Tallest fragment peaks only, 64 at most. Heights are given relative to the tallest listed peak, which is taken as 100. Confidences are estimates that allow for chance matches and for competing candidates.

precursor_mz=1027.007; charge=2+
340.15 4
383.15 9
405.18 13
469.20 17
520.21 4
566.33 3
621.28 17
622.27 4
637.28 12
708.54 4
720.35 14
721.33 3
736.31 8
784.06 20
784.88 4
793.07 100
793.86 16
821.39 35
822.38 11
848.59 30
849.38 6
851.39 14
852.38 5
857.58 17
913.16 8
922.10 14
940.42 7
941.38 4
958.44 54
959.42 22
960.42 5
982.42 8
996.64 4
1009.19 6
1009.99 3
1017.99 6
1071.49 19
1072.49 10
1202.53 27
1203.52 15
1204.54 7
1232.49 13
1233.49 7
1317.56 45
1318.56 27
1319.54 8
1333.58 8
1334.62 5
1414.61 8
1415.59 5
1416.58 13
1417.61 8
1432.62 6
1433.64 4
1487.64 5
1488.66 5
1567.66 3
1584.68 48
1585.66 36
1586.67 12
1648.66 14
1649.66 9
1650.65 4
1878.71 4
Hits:
#1 (+26)-ALEEPAVDMLHTVTDMVR - 85%
Monoisotopic mass: 2052.0020 Da
Share of listed intensity explained: 88%
Backbone bonds with an ion: 15 of 17
Protein: Interferon-induced GTP-binding protein Mx1 (MX1, P20591)
Protein positions: 464-481
Species: Homo sapiens
Peak annotations: b3 = 340.15; y3 = 405.18; b4 = 469.20; y4 = 520.21; b5 = 566.33; y5 = 621.28; y5 M+1 = 622.27; b6 = 637.28; y6 = 720.35; y6 M+1 = 721.33; b7 = 736.31; y14-18^2+ = 784.06; y14^2+ = 793.07; y7 = 821.39; y7 M+1 = 822.38; y15-18^2+ = 848.59; b8 = 851.39; b8 M+1 = 852.38; y15^2+ = 857.58; y16^2+ = 922.10; y8-18 = 940.42; y8 = 958.44; y8 M+1 = 959.42; b9 = 982.42; p-18^2+ = 1017.99; y9 = 1071.49; y9 M+1 = 1072.49; y10 = 1202.53; y10 M+1 = 1203.52; b11 = 1232.49; b11 M+1 = 1233.49; y11 = 1317.56; y11 M+1 = 1318.56; b12 = 1333.58; b12 M+1 = 1334.62; b13-18 = 1414.61; b13-18 M+1 = 1415.59; y12 = 1416.58; y12 M+1 = 1417.61; b13 = 1432.62; b13 M+1 = 1433.64; y13 = 1487.64; y13 M+1 = 1488.66; y14-17 = 1567.66; y14 = 1584.68; y14 M+1 = 1585.66; b15 = 1648.66; b15 M+1 = 1649.66; b17 = 1878.71

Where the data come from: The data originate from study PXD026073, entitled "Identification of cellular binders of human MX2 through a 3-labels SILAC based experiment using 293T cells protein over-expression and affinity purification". The sample was sourced from Homo sapiens. The study searches for cellular proteins that bind the interferon-induced antiviral protein MX2 in human 293T cells. Tagged MX2, MX1, the MX2 R11-13A mutant, GFP or GFP fused to the MX2 amino-terminal domain, or empty vector were over-expressed in cells labelled by 3-plex SILAC, affinity purified, pooled and compared by binding protein ratios. Recorded for this sample: strain: 293T; material: cell lysate; extract: streptavidin affinity purification. The enzyme used for digestion was trypsin. MS instrument: LTQ Orbitrap Velos. Expect fragment mass errors of up to 0.5 m/z.